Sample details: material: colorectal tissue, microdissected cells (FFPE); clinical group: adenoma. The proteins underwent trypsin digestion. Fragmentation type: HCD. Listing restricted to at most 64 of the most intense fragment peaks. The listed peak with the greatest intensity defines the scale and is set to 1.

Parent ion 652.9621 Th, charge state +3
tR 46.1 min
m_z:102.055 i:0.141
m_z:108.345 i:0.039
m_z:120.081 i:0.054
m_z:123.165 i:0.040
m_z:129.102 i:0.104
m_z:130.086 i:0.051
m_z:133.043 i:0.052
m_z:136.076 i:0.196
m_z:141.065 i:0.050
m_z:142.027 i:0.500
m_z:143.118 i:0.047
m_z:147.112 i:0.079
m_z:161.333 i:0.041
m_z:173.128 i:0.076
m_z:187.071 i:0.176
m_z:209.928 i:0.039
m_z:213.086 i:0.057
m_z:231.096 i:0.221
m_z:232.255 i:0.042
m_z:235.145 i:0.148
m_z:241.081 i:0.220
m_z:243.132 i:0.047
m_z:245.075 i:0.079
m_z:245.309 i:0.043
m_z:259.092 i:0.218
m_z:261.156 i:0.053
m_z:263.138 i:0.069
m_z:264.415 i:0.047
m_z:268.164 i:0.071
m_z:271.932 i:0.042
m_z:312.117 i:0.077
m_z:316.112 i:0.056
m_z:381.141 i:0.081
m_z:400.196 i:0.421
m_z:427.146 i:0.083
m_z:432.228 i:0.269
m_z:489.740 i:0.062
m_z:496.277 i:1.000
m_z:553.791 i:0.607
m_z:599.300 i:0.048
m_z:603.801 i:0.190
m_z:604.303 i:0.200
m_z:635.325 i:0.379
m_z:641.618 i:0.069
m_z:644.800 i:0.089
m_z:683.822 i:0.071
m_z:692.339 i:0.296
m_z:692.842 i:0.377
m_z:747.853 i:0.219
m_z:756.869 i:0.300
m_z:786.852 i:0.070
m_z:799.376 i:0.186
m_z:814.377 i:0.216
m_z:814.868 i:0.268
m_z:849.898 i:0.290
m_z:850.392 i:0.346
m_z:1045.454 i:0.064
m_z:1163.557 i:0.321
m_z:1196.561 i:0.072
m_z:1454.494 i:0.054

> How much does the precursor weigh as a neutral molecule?
The calculation (m/z − 1.00728) × 3 returns 1955.864 Da.

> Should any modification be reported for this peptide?
Yep: deamidation on N8.

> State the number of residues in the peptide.
Its length is 16 residues.

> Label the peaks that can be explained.
y1+ 147.112, y8++ 496.277, y9++ 553.791, y10++ 635.325, y11++ 692.339, y12++ 756.869, y13++ 814.377, y14++ 849.898, b2+ 259.092, y1-H2O+ 129.102, y1-NH3+ 130.086, y12-H2O++ 747.853, b2-H2O+ 241.081, b3-H2O+ 312.117, b4-H2O+ 427.146, a1+ 102.055, a2+ 231.096, AD internal 187.071, DE internal 245.075, EAD internal 316.112, imm(Y) 136.076, y11++ iso1 692.842

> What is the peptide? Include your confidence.
EEADENYN(deam)SVNTRMRK (95%)

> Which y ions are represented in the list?
y1, y8, y9, y10, y11, y12, y13 and y14.